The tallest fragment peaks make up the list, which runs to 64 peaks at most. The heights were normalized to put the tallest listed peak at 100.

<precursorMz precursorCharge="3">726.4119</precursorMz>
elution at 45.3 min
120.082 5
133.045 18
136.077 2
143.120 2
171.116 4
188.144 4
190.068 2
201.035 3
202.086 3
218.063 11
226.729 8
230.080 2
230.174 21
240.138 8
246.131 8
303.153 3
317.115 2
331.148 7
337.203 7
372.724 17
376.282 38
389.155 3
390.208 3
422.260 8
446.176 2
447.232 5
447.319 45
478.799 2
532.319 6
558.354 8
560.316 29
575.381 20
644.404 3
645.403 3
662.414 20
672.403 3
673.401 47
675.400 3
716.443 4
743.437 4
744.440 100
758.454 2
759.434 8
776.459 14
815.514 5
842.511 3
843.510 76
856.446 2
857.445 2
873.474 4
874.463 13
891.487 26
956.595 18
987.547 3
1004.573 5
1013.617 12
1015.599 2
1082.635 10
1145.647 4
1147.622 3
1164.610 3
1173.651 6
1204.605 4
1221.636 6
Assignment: [TMT6plex]-C[Carbamidomethyl]GILAVLGC[Carbamidomethyl]IDNSQAK[TMT6plex], probability 0.99
Chemical formula: C87[13C]8H163N23[15N]2O28S2; Precursor error: +17.8 ppm; Bonds covered: 15 of 15; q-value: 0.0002; Order not shown by the fragments: none
Marked peaks:
120.082 5 "?"
133.045 18 "imm C(cam)"
136.077 2 "?"
143.120 2 "internal-GI-CO"
171.116 4 "internal-GI"
188.144 4 "?"
190.068 2 "internal-GC[Carbamidomethyl]-CO"
201.035 3 "?"
202.086 3 "internal-NS"
218.063 11 "internal-GC[Carbamidomethyl]"
226.729 8 "?"
230.080 2 "internal-DN"
230.174 21 "cleaved tag"
240.138 8 "?"
246.131 8 "?"
303.153 3 "?"
317.115 2 "internal-DNS"
331.148 7 "internal-LGC[Carbamidomethyl]"
337.203 7 "?"
372.724 17 "?"
376.282 38 "y1"
389.155 3 "internal-C[Carbamidomethyl]ID"
390.208 3 "b1"
422.260 8 "?"
446.176 2 "internal-GC[Carbamidomethyl]ID"
447.232 5 "b2"
447.319 45 "y2"
478.799 2 "?"
532.319 6 "a3"
558.354 8 "y3-NH3"
560.316 29 "b3"
575.381 20 "y3"
644.404 3 "y4-H2O"
645.403 3 "a4"
662.414 20 "y4"
672.403 3 "?"
673.401 47 "b4"
675.400 3 "?"
716.443 4 "a5"
743.437 4 "?"
744.440 100 "b5"
758.454 2 "y5-H2O"
759.434 8 "y5-NH3"
776.459 14 "y5"
815.514 5 "a6"
842.511 3 "?"
843.510 76 "b6"
856.446 2 "?"
857.445 2 "?"
873.474 4 "y6-H2O"
874.463 13 "y6-NH3"
891.487 26 "y6"
956.595 18 "b7"
987.547 3 "y7-NH3"
1004.573 5 "y7"
1013.617 12 "b8"
1015.599 2 "?"
1082.635 10 "?"
1145.647 4 "a9"
1147.622 3 "?"
1164.610 3 "y8"
1173.651 6 "b9"
1204.605 4 "y9-NH3"
1221.636 6 "y9"

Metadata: The sample analysed here came from Arabidopsis thaliana. Recorded for this sample: material: whole seedlings. Proteolysis: trypsin. Spectra were recorded on Q Exactive using HCD fragmentation.